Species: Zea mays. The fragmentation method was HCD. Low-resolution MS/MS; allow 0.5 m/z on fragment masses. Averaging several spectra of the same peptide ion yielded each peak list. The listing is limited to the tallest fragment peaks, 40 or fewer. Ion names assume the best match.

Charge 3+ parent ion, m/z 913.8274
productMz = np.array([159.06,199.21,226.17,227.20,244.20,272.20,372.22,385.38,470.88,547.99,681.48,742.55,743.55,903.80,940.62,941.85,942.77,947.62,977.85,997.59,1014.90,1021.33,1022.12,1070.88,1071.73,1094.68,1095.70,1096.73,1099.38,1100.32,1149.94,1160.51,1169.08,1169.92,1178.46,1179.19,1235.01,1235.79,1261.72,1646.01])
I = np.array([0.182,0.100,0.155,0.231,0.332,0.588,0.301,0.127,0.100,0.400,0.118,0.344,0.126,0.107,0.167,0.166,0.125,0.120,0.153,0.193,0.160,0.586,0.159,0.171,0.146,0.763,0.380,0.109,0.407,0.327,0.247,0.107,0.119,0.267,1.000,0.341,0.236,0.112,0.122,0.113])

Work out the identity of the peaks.
244.20 is y2+; 742.55 is y7+; 940.62 is y9+; 470.88 is y9++; 997.59 is y10+; 1094.68 is y11+; 547.99 is y11++; 977.85 is y19++; 1021.33 is y20++; 1070.88 is y21++; 1099.38 is y22++; 1149.94 is y23++; 1178.46 is y24++; 1235.01 is y25++; 159.06 is b2+; 272.20 is b3+; 385.38 is b4+; 1646.01 is b17+; 226.17 is y2-H2O+; 227.20 is y2-NH3+; 1169.08 is y24-H2O++; 681.48 is b8-H2O+ or y20+++; 743.55 is y7+ M+1; 1095.70 is y11+ M+1

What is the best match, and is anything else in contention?
SALLGTGVSASRPLSFTPGPTPAQTTPK
Chance of being right: 99%

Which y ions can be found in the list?
y2, y7, y9, y10, y11, y19, y20, y21, y22, y23, y24 and y25.

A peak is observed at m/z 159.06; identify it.
The ion b2+ accounts for m/z 159.06: the first 2 residues (SA), charge 1+.

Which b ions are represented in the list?
b2, b3, b4 and b17.